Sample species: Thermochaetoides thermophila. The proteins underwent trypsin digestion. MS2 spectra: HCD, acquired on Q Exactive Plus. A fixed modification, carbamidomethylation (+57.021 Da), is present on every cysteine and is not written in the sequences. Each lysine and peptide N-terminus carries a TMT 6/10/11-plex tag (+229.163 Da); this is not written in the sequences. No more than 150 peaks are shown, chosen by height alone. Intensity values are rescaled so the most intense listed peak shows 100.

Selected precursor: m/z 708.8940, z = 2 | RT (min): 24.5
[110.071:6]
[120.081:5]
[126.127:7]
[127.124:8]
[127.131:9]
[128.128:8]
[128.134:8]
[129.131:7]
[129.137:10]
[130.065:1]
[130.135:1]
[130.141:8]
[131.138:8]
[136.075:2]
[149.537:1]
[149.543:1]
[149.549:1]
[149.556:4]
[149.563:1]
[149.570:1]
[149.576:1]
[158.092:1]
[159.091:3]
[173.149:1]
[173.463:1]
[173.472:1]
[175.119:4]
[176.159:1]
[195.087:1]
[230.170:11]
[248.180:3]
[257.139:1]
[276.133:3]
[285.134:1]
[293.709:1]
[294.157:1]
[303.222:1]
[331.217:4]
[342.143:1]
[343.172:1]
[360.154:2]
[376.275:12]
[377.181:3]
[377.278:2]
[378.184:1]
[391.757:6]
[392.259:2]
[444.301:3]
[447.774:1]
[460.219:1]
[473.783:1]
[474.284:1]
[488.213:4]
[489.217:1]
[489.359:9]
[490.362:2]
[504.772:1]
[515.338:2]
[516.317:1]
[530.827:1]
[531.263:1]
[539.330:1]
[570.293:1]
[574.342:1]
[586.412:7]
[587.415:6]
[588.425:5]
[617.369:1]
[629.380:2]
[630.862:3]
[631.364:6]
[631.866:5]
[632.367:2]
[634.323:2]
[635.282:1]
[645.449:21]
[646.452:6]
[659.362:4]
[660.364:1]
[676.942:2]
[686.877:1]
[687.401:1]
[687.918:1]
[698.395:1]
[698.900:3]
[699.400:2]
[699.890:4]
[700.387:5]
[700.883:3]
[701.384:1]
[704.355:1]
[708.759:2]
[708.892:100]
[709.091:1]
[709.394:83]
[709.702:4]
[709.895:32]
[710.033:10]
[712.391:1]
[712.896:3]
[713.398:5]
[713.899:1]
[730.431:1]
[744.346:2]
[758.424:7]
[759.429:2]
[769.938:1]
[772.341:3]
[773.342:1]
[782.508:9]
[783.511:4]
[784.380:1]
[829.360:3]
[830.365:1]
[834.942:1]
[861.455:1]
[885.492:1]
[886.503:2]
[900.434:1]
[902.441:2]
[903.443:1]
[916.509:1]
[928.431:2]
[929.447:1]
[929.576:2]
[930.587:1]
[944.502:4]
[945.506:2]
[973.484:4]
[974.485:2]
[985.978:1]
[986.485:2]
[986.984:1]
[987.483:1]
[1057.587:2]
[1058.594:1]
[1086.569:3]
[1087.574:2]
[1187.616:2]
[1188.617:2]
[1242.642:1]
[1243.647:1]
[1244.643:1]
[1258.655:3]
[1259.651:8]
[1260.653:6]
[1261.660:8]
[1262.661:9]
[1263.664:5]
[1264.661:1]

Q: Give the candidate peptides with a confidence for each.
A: {"TIANEWLQGR": "99%"}

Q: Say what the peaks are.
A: y1 (175.119), y5 (659.362), y7 (902.441), y8 (973.484), y9 (1086.569), b1 (331.217), b2 (444.301), b3 (515.338), b4 (629.380), b5 (758.424), b6 (944.502), b7 (1057.587), y1-NH3 (158.092), y3-NH3 (343.172), a1 (303.222), a5 (730.431), a6 (916.509), precursor-H2O^2 (699.890), precursor^2 (708.892), Imm-W (159.091), intact tag (230.170), reporter ion (126.127), reporter ion (127.124), reporter ion (127.131), reporter ion (128.128), reporter ion (128.134), reporter ion (129.131), reporter ion (129.137), reporter ion (130.135), reporter ion (130.141), reporter ion (131.138), y5 isotope (660.364), precursor-H2O^2 isotope (700.387), precursor-H2O^2 2nd isotope (700.883), precursor-H2O^2 3rd isotope (701.384), precursor^2 isotope (709.394), precursor^2 2nd isotope (709.895), b5 isotope (759.429), y7 isotope (903.443), b6 isotope (945.506), y8 isotope (974.485), b7 isotope (1058.594), y9 isotope (1087.574)

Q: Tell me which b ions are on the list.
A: b1, b2, b3, b4, b5, b6 and b7.

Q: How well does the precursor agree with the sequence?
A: The expected m/z is 708.8935, making the error +0.7 ppm.

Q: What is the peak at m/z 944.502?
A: m/z: 944.502 | Ion: b6 | Description: the first 6 residues (TIANEW), charge 1+

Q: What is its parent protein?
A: Pre-rRNA processing protein (CTHT_0008690, G0S044, Chaetomium thermophilum), residues 218 to 227.